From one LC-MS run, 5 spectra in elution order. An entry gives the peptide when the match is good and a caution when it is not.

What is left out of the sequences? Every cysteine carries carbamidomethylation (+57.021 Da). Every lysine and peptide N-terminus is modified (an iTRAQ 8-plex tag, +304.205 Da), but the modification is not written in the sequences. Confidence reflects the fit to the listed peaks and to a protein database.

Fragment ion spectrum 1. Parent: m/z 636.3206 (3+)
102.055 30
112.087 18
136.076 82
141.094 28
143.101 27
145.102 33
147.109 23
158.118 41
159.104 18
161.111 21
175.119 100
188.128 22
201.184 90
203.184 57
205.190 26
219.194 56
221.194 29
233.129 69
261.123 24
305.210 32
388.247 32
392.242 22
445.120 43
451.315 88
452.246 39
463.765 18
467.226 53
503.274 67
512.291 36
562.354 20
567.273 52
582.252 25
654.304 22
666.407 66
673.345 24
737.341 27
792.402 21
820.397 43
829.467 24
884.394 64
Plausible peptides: none found

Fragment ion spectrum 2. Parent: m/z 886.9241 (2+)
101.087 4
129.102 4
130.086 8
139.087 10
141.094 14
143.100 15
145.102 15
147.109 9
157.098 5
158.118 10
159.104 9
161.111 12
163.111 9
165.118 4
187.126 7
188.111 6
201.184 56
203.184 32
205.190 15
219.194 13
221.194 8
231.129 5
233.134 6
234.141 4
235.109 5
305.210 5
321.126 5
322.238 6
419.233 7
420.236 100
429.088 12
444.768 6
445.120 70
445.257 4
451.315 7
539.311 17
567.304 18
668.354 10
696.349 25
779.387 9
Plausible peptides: none found

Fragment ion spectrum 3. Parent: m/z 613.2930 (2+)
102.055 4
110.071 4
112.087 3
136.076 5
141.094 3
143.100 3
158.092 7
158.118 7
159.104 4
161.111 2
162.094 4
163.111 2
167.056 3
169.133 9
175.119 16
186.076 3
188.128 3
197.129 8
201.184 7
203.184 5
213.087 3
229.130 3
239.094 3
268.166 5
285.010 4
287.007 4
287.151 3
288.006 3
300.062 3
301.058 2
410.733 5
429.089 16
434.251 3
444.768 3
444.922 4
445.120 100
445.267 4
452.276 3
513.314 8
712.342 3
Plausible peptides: not identified

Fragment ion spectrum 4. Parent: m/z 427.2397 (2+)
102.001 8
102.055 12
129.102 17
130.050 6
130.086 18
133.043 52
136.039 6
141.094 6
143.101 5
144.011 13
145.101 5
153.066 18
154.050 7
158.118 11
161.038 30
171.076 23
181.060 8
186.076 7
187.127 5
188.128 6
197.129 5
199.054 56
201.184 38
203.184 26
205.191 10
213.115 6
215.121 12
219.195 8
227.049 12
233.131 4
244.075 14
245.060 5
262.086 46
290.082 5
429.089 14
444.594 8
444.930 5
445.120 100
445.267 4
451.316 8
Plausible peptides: none found

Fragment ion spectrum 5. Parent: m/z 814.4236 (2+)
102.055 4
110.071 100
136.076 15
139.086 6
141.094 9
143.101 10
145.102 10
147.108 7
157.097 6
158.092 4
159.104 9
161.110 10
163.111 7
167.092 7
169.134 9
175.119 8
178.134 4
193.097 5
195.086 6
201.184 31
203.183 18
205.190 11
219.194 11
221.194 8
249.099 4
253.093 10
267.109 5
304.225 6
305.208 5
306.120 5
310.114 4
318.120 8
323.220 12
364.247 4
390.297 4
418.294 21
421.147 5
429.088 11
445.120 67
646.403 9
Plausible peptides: unknown

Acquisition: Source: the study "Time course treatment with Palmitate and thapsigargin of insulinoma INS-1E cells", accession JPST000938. The sample was obtained from Rattus rattus. Sample details: material: INS-1E insulinoma cells; strain: INS-1E. Protease: trypsin. Acquisition: HCD on LTQ Orbitrap Velos.